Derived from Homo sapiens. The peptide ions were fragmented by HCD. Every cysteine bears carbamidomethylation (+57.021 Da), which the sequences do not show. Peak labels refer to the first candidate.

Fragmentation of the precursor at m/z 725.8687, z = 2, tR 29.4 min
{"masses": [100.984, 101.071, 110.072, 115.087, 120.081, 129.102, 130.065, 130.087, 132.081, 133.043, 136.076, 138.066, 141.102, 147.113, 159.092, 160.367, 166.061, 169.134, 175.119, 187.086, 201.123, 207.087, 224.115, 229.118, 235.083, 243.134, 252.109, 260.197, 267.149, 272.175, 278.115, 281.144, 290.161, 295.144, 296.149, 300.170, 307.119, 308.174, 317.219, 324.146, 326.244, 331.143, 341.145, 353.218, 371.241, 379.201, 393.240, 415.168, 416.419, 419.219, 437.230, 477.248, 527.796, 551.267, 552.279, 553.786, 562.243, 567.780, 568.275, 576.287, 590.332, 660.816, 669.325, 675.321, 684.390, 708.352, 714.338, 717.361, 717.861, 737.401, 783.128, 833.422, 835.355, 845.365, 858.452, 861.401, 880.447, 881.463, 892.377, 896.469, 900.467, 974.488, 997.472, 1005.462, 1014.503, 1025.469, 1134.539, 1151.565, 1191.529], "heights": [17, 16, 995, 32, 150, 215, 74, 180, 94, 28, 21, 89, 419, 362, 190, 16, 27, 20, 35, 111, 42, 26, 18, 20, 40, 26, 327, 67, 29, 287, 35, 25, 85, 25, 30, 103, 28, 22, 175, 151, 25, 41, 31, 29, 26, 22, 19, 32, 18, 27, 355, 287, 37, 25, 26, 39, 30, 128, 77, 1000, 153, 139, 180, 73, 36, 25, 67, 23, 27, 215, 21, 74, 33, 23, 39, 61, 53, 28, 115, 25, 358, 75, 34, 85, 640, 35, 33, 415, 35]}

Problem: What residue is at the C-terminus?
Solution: Lysine (K).

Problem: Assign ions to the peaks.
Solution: 147.113 [y1 +K] | 260.197 [y2 +L] | 317.219 [y3 +G] | 477.248 [y4 +C] | 590.332 [y5 +L] | 737.401 [y6 +F] | 900.467 [y7 +Y] | 1014.503 [y8 +N] | 1151.565 [y9 +H] | 576.287 [y9++] | 669.325 [y10++ +W] | 300.170 [b2 +LW] | 437.230 [b3 +H] | 551.267 [b4 +N] | 714.338 [b5 +Y] | 861.401 [b6 +F] | 974.488 [b7 +L] | 1191.529 [b9 +CG] | 129.102 [y1-H2O] | 130.087 [y1-NH3] | 997.472 [y8-NH3] | 660.816 [y10-NH3++] | 419.219 [b3-H2O] | 272.175 [a2] | 717.361 [p-NH3++] | 224.115 [internal-HN-CO] | 252.109 [internal-HN] | 278.115 [internal-NY] | 296.149 [internal-WH-CO] | 324.146 [internal-WH] | 331.143 [internal-LCG] | 562.243 [internal-HNYF] | 110.072 [imm. H] | 120.081 [imm. F] | 133.043 [imm. C(cam)] | 136.076 [imm. Y] | 159.092 [imm. W] | 717.861 [p-NH3++ iso1]

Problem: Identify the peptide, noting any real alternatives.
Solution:
  LWHNYFLCGLK (confidence 0.99)